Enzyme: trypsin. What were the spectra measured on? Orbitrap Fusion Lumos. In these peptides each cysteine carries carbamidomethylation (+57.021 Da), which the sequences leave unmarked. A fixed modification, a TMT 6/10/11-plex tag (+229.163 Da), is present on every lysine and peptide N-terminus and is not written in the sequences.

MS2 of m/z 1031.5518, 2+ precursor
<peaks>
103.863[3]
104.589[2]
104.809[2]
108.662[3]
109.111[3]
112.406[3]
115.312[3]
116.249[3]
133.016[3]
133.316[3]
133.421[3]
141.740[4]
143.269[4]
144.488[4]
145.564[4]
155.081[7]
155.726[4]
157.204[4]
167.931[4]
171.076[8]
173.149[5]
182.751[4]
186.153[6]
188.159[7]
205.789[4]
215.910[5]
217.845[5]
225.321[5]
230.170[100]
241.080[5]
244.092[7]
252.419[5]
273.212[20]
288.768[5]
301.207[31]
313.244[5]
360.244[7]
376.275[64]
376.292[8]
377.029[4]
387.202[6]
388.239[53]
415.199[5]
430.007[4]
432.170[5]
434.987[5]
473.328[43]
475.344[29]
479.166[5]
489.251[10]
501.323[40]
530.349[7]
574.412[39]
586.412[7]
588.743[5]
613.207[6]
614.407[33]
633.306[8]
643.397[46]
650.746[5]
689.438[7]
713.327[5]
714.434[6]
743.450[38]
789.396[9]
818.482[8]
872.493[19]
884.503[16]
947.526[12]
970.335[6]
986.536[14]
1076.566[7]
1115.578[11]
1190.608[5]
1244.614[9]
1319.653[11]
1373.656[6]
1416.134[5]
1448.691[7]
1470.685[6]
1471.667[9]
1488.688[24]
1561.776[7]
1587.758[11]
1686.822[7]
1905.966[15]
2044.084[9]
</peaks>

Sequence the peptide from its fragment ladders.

The neutral mass is 2061.089 Da for the 2+ precursor at m/z 1031.5518.

y ions: C-terminus first, starting mass water plus a proton (19.018):
y1 376.275: +357.257 = K(+229.16)
y2 475.344: +99.069 = V
y3 574.412: +99.068 = V
y4 689.438: +115.026 = D
y5 818.482: +129.044 = E
y6 947.526: +129.044 = E
y7 1076.566: +129.040 = E
y8 1190.608: +114.042 = N
y9 1319.653: +129.045 = E
y10 1448.691: +129.038 = E
y11 1561.776: +113.085 = L/I
From: last y ion; to: whole peptide (MH+); difference: 500.32 = residues not identified by this step

b fragments, read from the N-terminus, starting with one proton (1.007):
b1 301.207: +300.200 = A with the terminal +229.16
b2 388.239: +87.032 = S
b3 501.323: +113.084 = L/I
b4 614.407: +113.084 = L/I
b5 743.450: +129.043 = E
b6 872.493: +129.043 = E
b7 986.536: +114.043 = N
b8 1115.578: +129.042 = E
b9 1244.614: +129.036 = E
b10 1373.656: +129.042 = E
b11 1488.688: +115.032 = D
b12 1587.758: +99.070 = V
b13 1686.822: +99.064 = V
Gap from the last b ion to MH+ - H2O: 357.26 = K(+229.16)

The peptide ASILEENEEEDVVK is the match, with a theoretical mass of 2061.088 Da. These steps cannot tell L from I.

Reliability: secure, 99%
Peak identities:
whole tag	230.170
internal EN	244.092
a1+	273.212
b1+	301.207
a2+	360.244
y1+	376.275
b2+	388.239
a3+	473.328
y2+	475.344
b3+	501.323
y3+	574.412
a4+	586.412
b4+	614.407
y4+	689.438
b5+	743.450
y5+	818.482
b6+	872.493
y6+	947.526
b7+	986.536
y7+	1076.566
b8+	1115.578
y8+	1190.608
b9+	1244.614
y9+	1319.653
b10+	1373.656
y10+	1448.691
b11-H2O+	1470.685
b11-NH3+	1471.667
b11+	1488.688
y11+	1561.776
b12+	1587.758
b13+	1686.822